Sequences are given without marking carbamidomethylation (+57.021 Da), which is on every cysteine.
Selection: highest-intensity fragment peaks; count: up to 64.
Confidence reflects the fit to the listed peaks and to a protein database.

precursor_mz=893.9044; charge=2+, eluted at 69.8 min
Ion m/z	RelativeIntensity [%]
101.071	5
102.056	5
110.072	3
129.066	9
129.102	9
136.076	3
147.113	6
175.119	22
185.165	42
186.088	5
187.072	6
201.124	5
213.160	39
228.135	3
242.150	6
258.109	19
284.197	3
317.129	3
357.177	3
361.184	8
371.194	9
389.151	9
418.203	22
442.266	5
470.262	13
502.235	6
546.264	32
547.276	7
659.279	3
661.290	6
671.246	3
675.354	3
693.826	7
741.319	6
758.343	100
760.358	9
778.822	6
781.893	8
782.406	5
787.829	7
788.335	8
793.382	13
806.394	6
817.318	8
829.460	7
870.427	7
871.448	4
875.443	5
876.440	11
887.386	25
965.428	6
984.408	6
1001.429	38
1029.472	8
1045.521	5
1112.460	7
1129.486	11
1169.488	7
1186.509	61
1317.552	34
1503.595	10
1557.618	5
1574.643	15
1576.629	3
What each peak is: y1 +R = 175.12 | y3 +GQ[Deamidated] = 361.18 | y4 +G = 418.20 | y5 +Q = 546.26 | y6 +D = 661.29 | y7 +P = 758.34 | y8 +E = 887.39 | y9 +N = 1001.43 | y10 +Q = 1129.49 | y11 +G = 1186.51 | y12 +M = 1317.55 | y12++ = 659.28 | y15 +AGE = 1574.64 | y15++ = 787.83 | b2 +LV = 213.16 | b3 +A = 284.20 | b5 +GE = 470.26 | b10 = 1029.47 | y7-NH3 = 741.32 | y9-NH3 = 984.41 | y10-NH3 = 1112.46 | y11-NH3 = 1169.49 | y15-NH3 = 1557.62 | y15-H2O++ = 778.82 | a2 = 185.17 | a5 = 442.27 | internal AG = 129.07 | internal GQ = 186.09 | internal GE = 187.07 | internal VAG = 228.14 | internal AGE = 258.11 | internal MGQ = 317.13 | internal VAGE = 357.18 | internal AGEM = 389.15 | imm(Q) = 101.07 | imm(E) = 102.06 | y15++ isotope = 788.34
Putative IDs:
- LVAGEMGQNEPDQGGQ[Deamidated]R (confidence 99%)
Modifications: deamidation on Q16 | Chemical formula: C71H115N23O29S | Precursor error: -0.5 ppm | Explained intensity: 77% | Stretches of unproven order: L1-V2, G4-E5, G15-Q16

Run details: The origin of the sample is Homo sapiens. Protein cleavage by trypsin. Fragmentation | HCD.